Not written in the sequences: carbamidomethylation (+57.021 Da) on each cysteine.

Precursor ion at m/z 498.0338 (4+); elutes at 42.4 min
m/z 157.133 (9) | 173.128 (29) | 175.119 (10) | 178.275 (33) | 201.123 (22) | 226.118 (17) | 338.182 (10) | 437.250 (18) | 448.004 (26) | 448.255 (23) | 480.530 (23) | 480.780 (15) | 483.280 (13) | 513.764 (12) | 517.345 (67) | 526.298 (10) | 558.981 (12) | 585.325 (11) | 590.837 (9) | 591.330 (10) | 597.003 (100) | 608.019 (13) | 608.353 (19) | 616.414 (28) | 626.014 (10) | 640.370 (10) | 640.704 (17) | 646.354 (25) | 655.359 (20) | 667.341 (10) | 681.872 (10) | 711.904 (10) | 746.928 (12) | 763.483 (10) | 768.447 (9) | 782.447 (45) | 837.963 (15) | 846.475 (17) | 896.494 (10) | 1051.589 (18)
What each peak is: a2 at 173.128 | b2 at 201.123 | internal PQ at 226.118 | y16(4+) at 448.004 | y16(4+) M+1 at 448.255 | y4 at 517.345 | y9(2+) at 526.298 | y16(3+) at 597.003 | y5 at 616.414 | y17(3+) at 626.014 | y13(2+) at 746.928 | y6 at 763.483 | y14(2+) at 782.447 | y15-NH3(2+) at 837.963 | y15(2+) at 846.475 | y9 at 1051.589
Likeliest peptide: LSPQAAEKLSSNFVTIRK (99%)
Modified residues: none
Molecular formula: C88H149N25O27
Precursor error: +0.3 ppm
Share of listed intensity explained: 57%
Bond coverage: 9 of 17
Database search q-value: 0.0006
Protein: Minichromosome maintenance protein 5 (MCM5, P29496)
Residues: 614-631
Observed mass: 1988.106 Da

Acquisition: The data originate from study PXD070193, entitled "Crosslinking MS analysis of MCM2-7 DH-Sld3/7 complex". Species of origin: Saccharomyces cerevisiae. Crosslinking mass spectrometry was used to check the 3D organisation of the phosphorylated MCM2-7 double hexamer bound to Sld3-Sld7, especially the flexible Sld3/7 regions, in support of cryo-EM models. A single BS3-crosslinked preparation was digested and fractionated by size exclusion chromatography, and each fraction was analysed by LC-MS/MS, with some fractions injected twice. Recorded for this sample: run type: fraction series; material: purified MCM2-7 double hexamer-Sld3/Sld7 protein complex; treatment: BS3 crosslinking; dose: 5 mM BS3; extract: tryptic peptides, size exclusion enriched crosslinked peptides; fraction: SEC fraction 9. Proteins were digested with trypsin. The instrument used was Orbitrap Fusion Lumos.